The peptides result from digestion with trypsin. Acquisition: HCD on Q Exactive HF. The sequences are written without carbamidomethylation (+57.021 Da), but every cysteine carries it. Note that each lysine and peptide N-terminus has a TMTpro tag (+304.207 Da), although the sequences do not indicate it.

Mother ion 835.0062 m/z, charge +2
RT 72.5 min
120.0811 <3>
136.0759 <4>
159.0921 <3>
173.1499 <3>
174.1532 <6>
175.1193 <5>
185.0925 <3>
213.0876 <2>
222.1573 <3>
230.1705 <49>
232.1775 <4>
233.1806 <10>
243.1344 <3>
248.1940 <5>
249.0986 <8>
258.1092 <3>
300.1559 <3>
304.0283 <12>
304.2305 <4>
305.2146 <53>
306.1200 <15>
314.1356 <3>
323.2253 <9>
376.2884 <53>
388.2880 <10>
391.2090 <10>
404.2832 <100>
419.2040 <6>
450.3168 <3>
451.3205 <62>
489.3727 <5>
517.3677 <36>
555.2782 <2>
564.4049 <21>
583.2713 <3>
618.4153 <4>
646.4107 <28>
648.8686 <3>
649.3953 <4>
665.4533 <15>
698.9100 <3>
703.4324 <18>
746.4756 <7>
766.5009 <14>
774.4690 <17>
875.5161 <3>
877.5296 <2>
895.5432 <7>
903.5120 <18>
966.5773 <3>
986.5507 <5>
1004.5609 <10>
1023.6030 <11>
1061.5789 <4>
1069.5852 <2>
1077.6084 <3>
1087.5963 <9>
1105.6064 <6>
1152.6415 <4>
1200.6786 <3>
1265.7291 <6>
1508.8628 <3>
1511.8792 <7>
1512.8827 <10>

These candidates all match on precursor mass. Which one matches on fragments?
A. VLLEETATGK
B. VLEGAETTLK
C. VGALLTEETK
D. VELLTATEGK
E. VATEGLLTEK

B, which is VLEGAETTLK. The counts of b and y ions that match are 5 for A, 17 for B, 3 for C, 5 for D and 4 for E.

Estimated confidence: 99%
Peaks accounted for: b(1) at 404.2832, y(1) at 451.3205, a(1) at 376.2884, intact tag at 305.2146, b(2) at 517.3677, b(3) at 646.4107, y(2) at 564.4049, b(6) at 903.5120, b(4) at 703.4324, b(5) at 774.4690, y(3) at 665.4533, y(4) at 766.5009, y(7) at 1023.6030, b(7) at 1004.5609, b(8)-H2O at 1087.5963, y(5) at 895.5432, a(5) at 746.4756, b(8) at 1105.6064, y(9) at 1265.7291, b(7)-H2O at 986.5507, a(2) at 489.3727, a(3) at 618.4153, y(8) at 1152.6415, EGA internal at 258.1092, a(6) at 875.5161, LE internal at 243.1344, b(9)-H2O at 1200.6786, y(6) at 966.5773, LEG internal at 300.1559, a(8) at 1077.6084, y(5)-H2O at 877.5296